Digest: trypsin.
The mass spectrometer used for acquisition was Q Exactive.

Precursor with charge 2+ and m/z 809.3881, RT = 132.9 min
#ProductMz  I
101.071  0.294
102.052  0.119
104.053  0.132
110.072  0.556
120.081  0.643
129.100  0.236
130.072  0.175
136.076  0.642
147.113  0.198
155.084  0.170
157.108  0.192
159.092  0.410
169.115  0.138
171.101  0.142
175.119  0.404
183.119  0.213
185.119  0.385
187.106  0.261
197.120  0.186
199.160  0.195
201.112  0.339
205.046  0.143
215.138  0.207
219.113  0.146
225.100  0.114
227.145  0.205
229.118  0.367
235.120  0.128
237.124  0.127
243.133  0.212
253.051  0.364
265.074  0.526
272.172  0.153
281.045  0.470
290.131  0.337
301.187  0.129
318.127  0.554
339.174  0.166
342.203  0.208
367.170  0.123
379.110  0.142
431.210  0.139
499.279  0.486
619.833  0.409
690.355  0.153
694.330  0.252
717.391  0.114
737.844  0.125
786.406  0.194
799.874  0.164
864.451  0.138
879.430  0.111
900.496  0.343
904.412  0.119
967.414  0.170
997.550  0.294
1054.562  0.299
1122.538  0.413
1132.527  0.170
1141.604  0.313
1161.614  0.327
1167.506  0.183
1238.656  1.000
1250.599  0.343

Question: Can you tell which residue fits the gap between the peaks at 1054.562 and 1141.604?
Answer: Here the gap is 87.042, a match for serine (S) with its residue mass of 87.032.

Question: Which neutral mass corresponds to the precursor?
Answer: M = (m/z − 1.00728) × 2 = 1616.762 Da.

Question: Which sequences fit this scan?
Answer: C[Methylthio]MVPSGPPIAAIMER
Certainty: very high

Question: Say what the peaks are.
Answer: y1+ = 175.119 | y6+ = 690.355 | y8+ = 900.496 | y9+ = 997.550 | y9++ = 499.279 | y10+ = 1054.562 | y11+ = 1141.604 | y12+ = 1238.656 | y12++ = 619.833 | b2+ = 281.045 | y1-H2O+ = 157.108 | a2+ = 253.051 | Imm-M = 104.053
Probable second peptide in the scan: AASHQEEFGAEALTR, charge 2, m/z 808.89; its peaks: b4+ = 367.170 | y7+ = 717.391 | y10+ = 1122.538 | y11+ = 1250.599